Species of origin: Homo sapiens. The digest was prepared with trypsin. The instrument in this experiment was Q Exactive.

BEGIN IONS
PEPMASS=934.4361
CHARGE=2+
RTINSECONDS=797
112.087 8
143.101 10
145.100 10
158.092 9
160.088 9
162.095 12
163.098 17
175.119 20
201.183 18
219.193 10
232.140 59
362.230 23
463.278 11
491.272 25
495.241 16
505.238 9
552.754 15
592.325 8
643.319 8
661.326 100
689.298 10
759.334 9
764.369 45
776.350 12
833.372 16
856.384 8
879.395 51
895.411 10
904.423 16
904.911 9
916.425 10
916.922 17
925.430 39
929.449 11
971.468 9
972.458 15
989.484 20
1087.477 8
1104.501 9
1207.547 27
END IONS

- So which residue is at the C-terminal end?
  That is arginine (R).

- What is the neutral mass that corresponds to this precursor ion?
  M = (m/z − 1.00728) × 2 = 1866.858 Da.

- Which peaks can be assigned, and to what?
  immonium R-NH3 = 112.087; y(1)-NH3 = 158.092; y(1) = 175.119; y(2) = 232.140; b(1) = 362.230; a(2) = 463.278; b(2) = 491.272; y(10)++ = 495.241; y(5) = 505.238; y(11)++ = 552.754; b(3) = 592.325; y(7)-H2O = 643.319; y(7) = 661.326; y(14)++ = 689.298; y(8)-NH3 = 759.334; b(5) = 764.369; y(8) = 776.350; b(6) = 879.395; precursor-H2O++ = 925.430; y(10)-H2O = 971.468; y(10)-NH3 = 972.458; y(10) = 989.484; y(11)-NH3 = 1087.477; y(11) = 1104.501; b(9) = 1207.547

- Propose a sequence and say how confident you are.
  [+304.2054]-GETGDDGRDGVGSEGR [high, 99%]

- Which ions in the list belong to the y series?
  y1, y2, y5, y7, y8, y10, y11 and y14.

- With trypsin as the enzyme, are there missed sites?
  1 found, after R8.